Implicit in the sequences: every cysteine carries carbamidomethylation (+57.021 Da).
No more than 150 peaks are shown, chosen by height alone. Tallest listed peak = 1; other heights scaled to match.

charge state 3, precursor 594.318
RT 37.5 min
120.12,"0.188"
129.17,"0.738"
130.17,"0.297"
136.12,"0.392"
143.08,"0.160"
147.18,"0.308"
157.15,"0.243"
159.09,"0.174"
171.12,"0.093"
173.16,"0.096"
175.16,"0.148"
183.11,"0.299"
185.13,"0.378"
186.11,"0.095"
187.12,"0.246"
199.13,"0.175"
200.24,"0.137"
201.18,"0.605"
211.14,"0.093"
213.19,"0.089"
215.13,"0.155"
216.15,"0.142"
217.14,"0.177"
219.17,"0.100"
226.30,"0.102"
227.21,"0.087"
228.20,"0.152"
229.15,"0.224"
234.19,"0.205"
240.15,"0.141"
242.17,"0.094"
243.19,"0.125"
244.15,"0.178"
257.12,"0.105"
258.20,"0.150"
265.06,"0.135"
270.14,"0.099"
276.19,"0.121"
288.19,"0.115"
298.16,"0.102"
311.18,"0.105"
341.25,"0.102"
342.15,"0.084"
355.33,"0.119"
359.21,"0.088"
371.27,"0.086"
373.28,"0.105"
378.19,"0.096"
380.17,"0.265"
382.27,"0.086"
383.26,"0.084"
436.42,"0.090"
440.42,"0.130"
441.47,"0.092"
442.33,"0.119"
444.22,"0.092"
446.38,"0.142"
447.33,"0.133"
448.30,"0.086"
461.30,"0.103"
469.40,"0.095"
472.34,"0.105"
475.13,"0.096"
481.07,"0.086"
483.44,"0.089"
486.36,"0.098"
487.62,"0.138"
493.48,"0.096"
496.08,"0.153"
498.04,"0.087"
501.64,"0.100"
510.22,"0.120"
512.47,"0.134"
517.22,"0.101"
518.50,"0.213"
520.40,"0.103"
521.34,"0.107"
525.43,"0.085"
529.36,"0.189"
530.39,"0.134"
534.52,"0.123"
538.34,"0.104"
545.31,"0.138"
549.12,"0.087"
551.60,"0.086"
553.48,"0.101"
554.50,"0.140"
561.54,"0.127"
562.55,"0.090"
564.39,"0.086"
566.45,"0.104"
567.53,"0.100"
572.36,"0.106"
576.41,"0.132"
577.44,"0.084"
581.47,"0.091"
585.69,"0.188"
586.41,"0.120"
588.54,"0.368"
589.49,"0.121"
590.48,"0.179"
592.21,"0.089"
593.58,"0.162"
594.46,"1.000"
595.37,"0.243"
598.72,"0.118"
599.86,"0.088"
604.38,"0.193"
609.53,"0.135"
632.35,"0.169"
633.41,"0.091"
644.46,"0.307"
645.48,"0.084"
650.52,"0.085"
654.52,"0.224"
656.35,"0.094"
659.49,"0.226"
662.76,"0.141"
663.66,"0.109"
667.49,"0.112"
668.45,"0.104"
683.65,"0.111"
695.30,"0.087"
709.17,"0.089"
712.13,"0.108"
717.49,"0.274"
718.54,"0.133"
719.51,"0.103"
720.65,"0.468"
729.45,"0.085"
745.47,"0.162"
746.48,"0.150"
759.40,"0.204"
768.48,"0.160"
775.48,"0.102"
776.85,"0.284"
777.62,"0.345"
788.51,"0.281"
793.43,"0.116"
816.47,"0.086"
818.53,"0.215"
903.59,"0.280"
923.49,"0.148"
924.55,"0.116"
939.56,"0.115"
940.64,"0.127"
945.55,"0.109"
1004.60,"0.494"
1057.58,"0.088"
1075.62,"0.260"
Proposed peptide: EVLDQEKGHLADVLSK
Est. probability: 99%
PTMs: none; Formula: C77H129N21O27; Intensity explained: 18%; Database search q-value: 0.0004; Protein: Rootletin-like coiled-coil domain-containing protein (A0A913X998); Residues: 738-753
Matched peaks: 129.17 -> y1-H2O, 147.18 -> y1, 201.18 -> a2, 229.15 -> b2, 234.19 -> y2, 446.38 -> y4, 534.52 -> y10^2+, 588.54 -> precursor-H2O^3+, 632.35 -> y6, 633.41 -> y6 iso1, 659.49 -> b12-H2O^2+, 720.65 -> y13^2+, 745.47 -> y7, 776.85 -> y14^2+, 939.56 -> y9

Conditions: Organism of origin: Exaiptasia diaphana. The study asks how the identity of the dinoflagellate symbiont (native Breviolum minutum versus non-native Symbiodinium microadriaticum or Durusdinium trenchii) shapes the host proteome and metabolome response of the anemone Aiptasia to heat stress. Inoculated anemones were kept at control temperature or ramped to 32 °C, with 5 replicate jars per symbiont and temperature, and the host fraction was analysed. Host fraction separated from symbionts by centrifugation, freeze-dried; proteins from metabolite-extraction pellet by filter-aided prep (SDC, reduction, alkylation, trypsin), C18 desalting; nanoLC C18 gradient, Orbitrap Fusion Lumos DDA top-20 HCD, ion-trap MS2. Conditions of this sample: material: host tissue fraction (symbionts removed). The protease used was trypsin. For these measurements the instrument was Orbitrap Fusion Lumos and fragmentation was done by HCD. Fragment m/z values are accurate only to about 0.5.